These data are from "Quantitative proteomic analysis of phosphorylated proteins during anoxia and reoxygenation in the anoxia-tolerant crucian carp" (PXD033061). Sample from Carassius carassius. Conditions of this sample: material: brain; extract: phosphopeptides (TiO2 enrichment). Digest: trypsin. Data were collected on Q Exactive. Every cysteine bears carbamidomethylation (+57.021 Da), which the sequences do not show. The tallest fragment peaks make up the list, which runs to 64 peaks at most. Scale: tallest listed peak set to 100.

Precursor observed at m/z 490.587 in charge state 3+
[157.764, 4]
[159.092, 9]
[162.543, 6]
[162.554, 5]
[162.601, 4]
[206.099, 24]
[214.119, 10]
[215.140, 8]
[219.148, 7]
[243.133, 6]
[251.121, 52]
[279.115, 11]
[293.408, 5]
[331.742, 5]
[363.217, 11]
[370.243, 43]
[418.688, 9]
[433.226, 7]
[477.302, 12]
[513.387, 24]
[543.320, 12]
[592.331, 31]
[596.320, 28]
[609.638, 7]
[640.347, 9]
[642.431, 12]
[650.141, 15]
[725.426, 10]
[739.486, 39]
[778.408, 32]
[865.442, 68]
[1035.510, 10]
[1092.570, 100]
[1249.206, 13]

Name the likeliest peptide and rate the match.
#1 MFVGGLSWDTTKK	99%

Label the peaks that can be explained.
1092.57: y10
865.44: y7
251.12: a2
778.41: y6
592.33: y5
596.32: y11^2
477.30: y4
279.12: b2
214.12: int. VGG
159.09: W immonium
433.23: y7^2

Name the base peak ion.
m/z 1092.570 = y10; the last 10 residues (GGLSWDTTKK), charge 1+.

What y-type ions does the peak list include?
y4, y5, y6, y7, y10 and y11.

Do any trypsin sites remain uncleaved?
The enzyme failed to cut after K12, giving a count of 1.

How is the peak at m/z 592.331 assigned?
Ion y5 is the peak at m/z 592.331: the last 5 residues (DTTKK), charge 1+.